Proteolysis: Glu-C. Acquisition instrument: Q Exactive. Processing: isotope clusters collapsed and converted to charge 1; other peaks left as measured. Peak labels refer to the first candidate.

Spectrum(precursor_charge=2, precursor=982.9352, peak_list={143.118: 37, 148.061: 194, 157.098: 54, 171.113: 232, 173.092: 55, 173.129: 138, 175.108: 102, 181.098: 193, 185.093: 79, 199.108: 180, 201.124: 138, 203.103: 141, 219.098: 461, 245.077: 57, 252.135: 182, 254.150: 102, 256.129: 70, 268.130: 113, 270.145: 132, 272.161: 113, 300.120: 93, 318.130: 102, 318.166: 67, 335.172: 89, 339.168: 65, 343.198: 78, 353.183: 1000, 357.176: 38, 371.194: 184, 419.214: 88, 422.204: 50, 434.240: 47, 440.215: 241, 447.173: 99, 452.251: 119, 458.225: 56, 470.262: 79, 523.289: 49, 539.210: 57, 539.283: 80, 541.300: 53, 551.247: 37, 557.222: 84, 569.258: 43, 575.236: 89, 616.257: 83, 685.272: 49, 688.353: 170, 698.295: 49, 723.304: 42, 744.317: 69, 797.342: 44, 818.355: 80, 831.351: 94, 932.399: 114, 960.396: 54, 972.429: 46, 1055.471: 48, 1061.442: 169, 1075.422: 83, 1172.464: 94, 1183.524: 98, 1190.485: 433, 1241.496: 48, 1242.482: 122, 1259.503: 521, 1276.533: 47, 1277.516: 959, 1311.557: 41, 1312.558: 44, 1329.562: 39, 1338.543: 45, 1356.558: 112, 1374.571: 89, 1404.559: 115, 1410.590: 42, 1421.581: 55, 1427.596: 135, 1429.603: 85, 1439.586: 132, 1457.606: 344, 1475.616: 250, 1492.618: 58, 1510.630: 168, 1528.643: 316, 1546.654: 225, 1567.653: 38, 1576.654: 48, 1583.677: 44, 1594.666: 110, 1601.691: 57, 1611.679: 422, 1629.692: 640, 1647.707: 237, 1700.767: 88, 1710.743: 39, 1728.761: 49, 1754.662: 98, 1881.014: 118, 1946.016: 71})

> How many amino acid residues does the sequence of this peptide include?
19 residues in total.

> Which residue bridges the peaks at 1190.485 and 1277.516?
The distance between the peaks is 87.031, which fits the residue mass of serine (S), 87.032.

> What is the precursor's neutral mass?
1963.856 Da. Working: subtract the proton mass 1.00728 from the m/z, then multiply by 2.

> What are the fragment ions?
b12 1277.516; b16-H2O 1629.692; b12-H2O 1259.503; y2 219.098; b11 1190.485; b14-H2O 1457.606; b15-H2O 1528.643; b14 1475.616; b16 1647.707; int(VA) 171.113; b15 1546.654; y1 148.061; int(PT-H2O) 181.098; int(PTAT) 371.194; int(PTA-H2O) 252.135; int(PT) 199.108; y7 688.353; b10 1061.442; b2 203.103; int(TV-CO) 173.129; int(TV) 201.124; int(PTA) 270.145; b9 932.399; int(ATV) 272.161; b13-H2O 1356.558; b3 318.130; a2 175.108; int(ATV-H2O) 254.150; b4 447.173; b11-H2O 1172.464; b3-H2O 300.120; b6 575.236; b13 1374.571; y4 419.214; b6-H2O 557.222; b8 818.355; int(PTATV) 470.262; b2-H2O 185.093; int(ATVA) 343.198; y3 318.166; int(DE) 245.077; int(TA) 173.092; int(PTATVA) 541.300; b17-H2O 1728.761; int(SPTA) 357.176; int(VA-CO) 143.118

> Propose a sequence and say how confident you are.
1. TTDEGAKN(+0.98)NEESPTATVAE [fairly confident]